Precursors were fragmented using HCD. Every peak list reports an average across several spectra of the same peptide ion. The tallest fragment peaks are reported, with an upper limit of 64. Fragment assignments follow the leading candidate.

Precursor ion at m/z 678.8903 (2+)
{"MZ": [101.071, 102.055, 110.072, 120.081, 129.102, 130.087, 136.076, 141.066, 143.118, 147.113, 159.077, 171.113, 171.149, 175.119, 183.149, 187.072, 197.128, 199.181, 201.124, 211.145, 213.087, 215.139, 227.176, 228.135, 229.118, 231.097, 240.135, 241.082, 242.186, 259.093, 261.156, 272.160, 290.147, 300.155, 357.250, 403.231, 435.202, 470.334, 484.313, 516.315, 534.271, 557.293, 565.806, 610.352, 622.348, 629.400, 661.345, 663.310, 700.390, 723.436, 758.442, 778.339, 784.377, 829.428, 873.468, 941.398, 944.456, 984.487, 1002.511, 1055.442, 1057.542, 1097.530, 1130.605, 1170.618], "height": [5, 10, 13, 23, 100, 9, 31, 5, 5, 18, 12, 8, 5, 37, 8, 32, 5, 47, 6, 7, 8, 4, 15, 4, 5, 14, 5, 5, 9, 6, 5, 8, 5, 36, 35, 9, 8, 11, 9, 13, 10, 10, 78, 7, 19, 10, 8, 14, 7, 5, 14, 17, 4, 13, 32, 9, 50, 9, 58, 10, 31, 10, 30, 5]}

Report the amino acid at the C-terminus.
Arginine, symbol R.

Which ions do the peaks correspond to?
y1 (175.12), y2 (290.15), y3 (403.23), y4 (516.32), y5 (629.40), y6 (758.44), y7 (873.47), y8 (1002.51), y9 (1130.61), y9++ (565.81), y10++ (622.35), b2 (227.18), b4 (484.31), y9-NH3++ (557.29), a2 (199.18), immonium E (102.06)

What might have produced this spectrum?
LLKEDEIIIDR
Reliability: 99%
Close rivals: n/a

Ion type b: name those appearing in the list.
b2 and b4.

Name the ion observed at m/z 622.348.
m/z: 622.348 | Ion: y10++ | Description: the last 10 residues (LKEDEIIIDR), charge 2+